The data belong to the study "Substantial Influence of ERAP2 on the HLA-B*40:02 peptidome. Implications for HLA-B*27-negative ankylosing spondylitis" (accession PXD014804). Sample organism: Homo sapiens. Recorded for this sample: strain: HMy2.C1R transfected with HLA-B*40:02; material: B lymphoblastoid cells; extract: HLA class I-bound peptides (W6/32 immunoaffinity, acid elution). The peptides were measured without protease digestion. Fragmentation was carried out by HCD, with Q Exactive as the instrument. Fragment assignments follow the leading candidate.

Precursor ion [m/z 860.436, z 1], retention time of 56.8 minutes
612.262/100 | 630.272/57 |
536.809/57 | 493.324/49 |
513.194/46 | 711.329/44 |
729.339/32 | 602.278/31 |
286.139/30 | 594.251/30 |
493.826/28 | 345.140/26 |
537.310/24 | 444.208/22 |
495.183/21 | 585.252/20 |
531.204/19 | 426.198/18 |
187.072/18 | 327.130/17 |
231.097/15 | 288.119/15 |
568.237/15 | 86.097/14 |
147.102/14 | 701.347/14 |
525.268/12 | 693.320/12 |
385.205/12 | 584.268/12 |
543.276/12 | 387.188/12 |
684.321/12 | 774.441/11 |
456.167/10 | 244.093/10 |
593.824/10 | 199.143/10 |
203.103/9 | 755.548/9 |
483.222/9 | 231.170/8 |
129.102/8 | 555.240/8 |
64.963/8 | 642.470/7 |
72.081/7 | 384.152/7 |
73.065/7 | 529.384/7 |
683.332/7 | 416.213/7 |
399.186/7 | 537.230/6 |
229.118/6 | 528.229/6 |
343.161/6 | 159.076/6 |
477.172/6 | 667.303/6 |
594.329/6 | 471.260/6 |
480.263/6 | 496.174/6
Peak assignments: {"b7-H2O": 612.262, "b7": 630.272, "b6-H2O": 513.194, "b8-H2O": 711.329, "b8": 729.339, "a7": 602.278, "internal-GEV": 286.139, "b4": 345.140, "b6": 531.204, "b2": 187.072, "b4-H2O": 327.130, "internal-EGT": 288.119, "imm(L/I)": 86.097, "a8": 701.347, "internal-GEVV": 385.205, "internal-TGEV": 387.188, "b3": 244.093, "y2": 231.170, "imm(V)": 72.081, "b5-H2O": 384.152, "a2": 159.076}
Match: GEGTGEVVL
Est. probability: 99%
Mods: none; Elemental formula: C36H61N9O15; Monoisotopic mass: 859.4287 Da; Intensity explained: 48%; Backbone bonds with an ion: 6 of 8; Protein match: Intraflagellar transport protein 57 homolog (IFT57, Q9NWB7); Protein positions: 22-30